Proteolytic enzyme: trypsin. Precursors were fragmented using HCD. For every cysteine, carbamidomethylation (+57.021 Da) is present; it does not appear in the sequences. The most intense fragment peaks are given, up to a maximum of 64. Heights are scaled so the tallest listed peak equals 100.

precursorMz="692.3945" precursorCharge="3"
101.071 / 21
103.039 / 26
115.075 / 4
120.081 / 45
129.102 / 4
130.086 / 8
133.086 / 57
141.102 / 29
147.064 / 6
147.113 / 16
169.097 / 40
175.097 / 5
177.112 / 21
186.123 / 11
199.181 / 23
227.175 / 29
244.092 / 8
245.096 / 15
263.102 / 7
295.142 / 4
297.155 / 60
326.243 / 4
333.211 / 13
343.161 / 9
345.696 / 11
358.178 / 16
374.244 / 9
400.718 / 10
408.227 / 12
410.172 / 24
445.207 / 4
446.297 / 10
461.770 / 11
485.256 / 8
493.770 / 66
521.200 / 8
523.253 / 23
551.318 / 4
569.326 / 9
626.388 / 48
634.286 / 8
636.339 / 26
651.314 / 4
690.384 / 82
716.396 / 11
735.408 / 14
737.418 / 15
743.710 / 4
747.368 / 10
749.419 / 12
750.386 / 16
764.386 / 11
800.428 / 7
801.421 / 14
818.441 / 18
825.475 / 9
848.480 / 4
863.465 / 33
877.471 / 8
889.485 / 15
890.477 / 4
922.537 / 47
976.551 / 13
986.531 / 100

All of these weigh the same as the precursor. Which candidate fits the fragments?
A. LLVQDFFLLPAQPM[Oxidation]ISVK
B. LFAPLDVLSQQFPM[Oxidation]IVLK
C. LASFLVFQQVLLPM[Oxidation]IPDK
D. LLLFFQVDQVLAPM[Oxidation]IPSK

Answer: A
The counts of b and y ions that match are 15 for A, 1 for B, 1 for C and 3 for D.

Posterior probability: 99%
Labelled peaks: y1 147.11 | y3 333.21 | y4 446.30 | y6 690.38 | y6(2+) 345.70 | y7 818.44 | y8 889.49 | y9 986.53 | y9(2+) 493.77 | b2 227.18 | b3 326.24 | b5 569.33 | b6 716.40 | b7 863.47 | b8 976.55 | y1-H2O 129.10 | y1-NH3 130.09 | y6-CH4SO 626.39 | y7-H2O 800.43 | y7-NH3 801.42 | y7-H2O(2+) 400.72 | y8-CH4SO 825.48 | y9-CH4SO 922.54 | y9-CH4SO(2+) 461.77 | y9-NH3(2+) 485.26 | b5-H2O 551.32 | a2 199.18 | int(PA-CO) 141.10 | int(PA) 169.10 | int(QD) 244.09 | int(PM[Oxidation]) 245.10 | int(DF) 263.10 | int(FF) 295.14 | int(PAQ) 297.16 | int(VQD) 343.16 | int(PM[Oxidation]I) 358.18 | int(FLL) 374.24 | int(FFL) 408.23 | int(DFF) 410.17 | int(DFFL) 523.25 | imm. Q 101.07 | imm. F 120.08